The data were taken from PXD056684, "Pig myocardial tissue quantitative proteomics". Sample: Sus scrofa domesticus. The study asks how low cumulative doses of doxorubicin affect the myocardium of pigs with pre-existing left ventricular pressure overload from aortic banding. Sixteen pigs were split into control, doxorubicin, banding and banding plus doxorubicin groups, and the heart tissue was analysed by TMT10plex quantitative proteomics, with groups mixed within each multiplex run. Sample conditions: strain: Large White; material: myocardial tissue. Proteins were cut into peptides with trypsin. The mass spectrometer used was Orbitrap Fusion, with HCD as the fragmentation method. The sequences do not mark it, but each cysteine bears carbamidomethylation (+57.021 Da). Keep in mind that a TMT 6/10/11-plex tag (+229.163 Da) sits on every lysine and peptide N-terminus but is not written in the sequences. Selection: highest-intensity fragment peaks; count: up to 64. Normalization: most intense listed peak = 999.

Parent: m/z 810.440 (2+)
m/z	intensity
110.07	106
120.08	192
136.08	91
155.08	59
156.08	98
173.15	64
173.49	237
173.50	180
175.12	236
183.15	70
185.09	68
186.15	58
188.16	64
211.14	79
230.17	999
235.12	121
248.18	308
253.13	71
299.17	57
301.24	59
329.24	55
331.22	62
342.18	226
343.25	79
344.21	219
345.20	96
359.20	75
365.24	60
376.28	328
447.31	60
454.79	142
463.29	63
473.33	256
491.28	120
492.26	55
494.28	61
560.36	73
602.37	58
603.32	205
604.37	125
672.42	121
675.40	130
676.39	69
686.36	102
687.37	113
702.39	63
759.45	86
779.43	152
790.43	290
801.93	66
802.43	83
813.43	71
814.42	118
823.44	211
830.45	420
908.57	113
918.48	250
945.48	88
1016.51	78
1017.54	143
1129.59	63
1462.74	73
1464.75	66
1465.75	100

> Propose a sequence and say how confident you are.
NFLAN(+0.98)QVPFPSR
ID confidence: secure, 99%

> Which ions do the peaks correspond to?
230.17 [tag ion]; 830.45 [y7]; 790.43 [b5]; 918.48 [b6]; 175.12 [y1]; 342.18 [y3-NH3]; 344.21 [b1]; 603.32 [y5]; 120.08 [Imm-F]; 1017.54 [b7]; 675.40 [b4]; 604.37 [b3]; 491.28 [b2]; 945.48 [y8]; 802.43 [precursor-NH3++ isotope]; 1016.51 [y9]; 359.20 [y3]; 813.43 [y7-NH3]; 801.93 [precursor-NH3++]; 1129.59 [y10]; 702.39 [y6]; 463.29 [a2]

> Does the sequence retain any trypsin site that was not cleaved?
The peptide contains none.

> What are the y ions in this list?
y1, y3, y5, y6, y7, y8, y9 and y10.

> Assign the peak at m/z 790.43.
The peak at m/z 790.43 is assigned to b5, which represents the first 5 residues (NFLAN), charge 1+.

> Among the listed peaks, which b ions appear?
b1, b2, b3, b4, b5, b6 and b7.